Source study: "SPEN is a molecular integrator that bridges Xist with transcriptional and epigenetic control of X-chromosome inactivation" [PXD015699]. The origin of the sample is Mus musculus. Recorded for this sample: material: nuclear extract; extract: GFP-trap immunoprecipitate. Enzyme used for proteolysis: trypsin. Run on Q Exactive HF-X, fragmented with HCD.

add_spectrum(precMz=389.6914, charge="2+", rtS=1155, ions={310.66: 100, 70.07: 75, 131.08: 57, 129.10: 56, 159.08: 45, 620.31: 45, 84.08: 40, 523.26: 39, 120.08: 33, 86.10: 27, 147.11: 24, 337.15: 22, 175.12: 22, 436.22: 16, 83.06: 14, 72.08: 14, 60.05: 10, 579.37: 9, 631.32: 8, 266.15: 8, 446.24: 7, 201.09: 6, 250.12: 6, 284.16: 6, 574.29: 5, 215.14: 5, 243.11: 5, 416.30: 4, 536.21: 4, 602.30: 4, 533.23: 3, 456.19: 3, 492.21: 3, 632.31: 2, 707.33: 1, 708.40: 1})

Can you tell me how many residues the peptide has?
Number of residues: 8.

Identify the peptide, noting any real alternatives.
ASPSVSCK
Certainty: 0.99
Could also be: -

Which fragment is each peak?
immonium S at 60.05 | immonium P at 70.07 | immonium V at 72.08 | immonium K-NH3 at 84.08 | y1-H2O+ at 129.10 | a2+ at 131.08 | y1+ at 147.11 | b2+ at 159.08 | y2+ at 250.12 | PSV-H2O internal at 266.15 | PSV internal at 284.16 | y6++ at 310.66 | y3+ at 337.15 | y4+ at 436.22 | y5+ at 523.26 | y6-H2O+ at 602.30 | y6+ at 620.31 | y7+ at 707.33

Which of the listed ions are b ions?
b2.

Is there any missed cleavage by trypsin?
No, none.

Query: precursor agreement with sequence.
The expected m/z is 389.6918, making the error -1.1 ppm.